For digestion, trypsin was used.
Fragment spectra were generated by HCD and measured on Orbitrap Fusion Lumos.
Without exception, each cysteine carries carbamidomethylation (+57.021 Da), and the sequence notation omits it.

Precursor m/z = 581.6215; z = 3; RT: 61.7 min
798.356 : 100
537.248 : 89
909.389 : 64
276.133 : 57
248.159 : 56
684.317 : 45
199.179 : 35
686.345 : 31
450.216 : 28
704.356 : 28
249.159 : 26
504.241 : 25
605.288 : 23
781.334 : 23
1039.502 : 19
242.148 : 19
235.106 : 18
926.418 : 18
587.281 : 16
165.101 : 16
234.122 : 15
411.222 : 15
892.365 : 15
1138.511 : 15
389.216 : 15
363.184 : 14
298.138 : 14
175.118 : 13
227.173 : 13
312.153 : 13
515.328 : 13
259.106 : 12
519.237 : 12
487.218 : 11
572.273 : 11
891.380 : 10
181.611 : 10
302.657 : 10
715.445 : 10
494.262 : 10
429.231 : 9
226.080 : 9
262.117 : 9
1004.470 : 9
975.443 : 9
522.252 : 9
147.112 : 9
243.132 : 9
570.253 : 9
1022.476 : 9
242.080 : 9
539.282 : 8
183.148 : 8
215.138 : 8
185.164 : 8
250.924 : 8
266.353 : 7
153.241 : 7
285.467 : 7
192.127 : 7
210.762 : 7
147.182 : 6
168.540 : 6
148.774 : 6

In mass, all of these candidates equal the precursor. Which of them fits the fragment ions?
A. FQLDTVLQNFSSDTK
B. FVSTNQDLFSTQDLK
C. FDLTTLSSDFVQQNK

FQLDTVLQNFSSDTK, labeled A.

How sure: secure, 99%
Peak annotations: 147.112 is y1; 234.122 is internal NF-CO; 235.106 is internal FS; 242.148 is internal QL; 248.159 is y2; 259.106 is b2-NH3; 262.117 is internal NF; 276.133 is b2; 363.184 is y3; 389.216 is b3; 429.231 is internal LDTV; 450.216 is y4; 487.218 is b4-NH3; 504.241 is b4; 519.237 is y5-H2O; 537.248 is y5; 587.281 is b5-H2O; 605.288 is b5; 684.317 is y6; 686.345 is b6-H2O; 704.356 is b6; 781.334 is y7-NH3; 798.356 is y7; 909.389 is y8-NH3; 926.418 is y8; 1022.476 is y9-NH3; 1039.502 is y9